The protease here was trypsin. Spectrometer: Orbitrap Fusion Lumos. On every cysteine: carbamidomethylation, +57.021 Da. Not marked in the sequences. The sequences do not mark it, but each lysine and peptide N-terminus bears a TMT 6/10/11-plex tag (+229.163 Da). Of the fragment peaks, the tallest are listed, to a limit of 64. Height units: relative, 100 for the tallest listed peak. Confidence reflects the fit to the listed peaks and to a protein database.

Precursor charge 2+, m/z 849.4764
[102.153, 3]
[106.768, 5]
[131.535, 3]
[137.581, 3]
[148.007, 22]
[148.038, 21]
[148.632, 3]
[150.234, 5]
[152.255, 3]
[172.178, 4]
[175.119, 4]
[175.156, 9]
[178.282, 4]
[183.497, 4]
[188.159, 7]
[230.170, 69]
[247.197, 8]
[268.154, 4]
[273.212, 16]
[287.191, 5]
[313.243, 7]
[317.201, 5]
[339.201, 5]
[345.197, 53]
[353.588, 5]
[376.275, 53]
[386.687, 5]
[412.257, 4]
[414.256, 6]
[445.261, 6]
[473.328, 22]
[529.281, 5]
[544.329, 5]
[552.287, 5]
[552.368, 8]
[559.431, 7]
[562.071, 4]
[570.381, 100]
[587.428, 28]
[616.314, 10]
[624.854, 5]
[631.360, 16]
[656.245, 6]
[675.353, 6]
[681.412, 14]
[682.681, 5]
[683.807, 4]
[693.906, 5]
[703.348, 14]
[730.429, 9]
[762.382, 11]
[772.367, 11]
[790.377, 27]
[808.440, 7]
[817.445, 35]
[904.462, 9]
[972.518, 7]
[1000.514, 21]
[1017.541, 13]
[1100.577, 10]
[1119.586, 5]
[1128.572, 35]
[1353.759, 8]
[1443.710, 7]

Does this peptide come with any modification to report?
Negative.

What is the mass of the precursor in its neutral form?
Take the m/z, subtract 1.00728, multiply what remains by 2, and you get 1696.938 Da.

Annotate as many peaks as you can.
m/z 230.170: whole tag
m/z 317.201: a1
m/z 339.201: internal PLQ
m/z 345.197: b1
m/z 376.275: y1
m/z 414.256: a2
m/z 473.328: y2
m/z 529.281: b3
m/z 552.368: y3-H2O
m/z 570.381: y3
m/z 616.314: b4
m/z 675.353: a5
m/z 681.412: y4-NH3
m/z 703.348: b5
m/z 762.382: a6
m/z 772.367: b6-H2O
m/z 790.377: b6
m/z 972.518: a8
m/z 1000.514: b8
m/z 1100.577: a9
m/z 1128.572: b9
m/z 1353.759: y11

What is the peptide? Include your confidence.
DPSSSSPLQPPK
Posterior probability: 99%

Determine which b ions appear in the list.
b1, b3, b4, b5, b6, b8 and b9.

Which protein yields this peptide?
La-related protein 4B (Larp4b, Q6A0A2), residues 662 to 673.

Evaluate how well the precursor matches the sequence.
Calc. m/z 849.4773, error -1.1 ppm.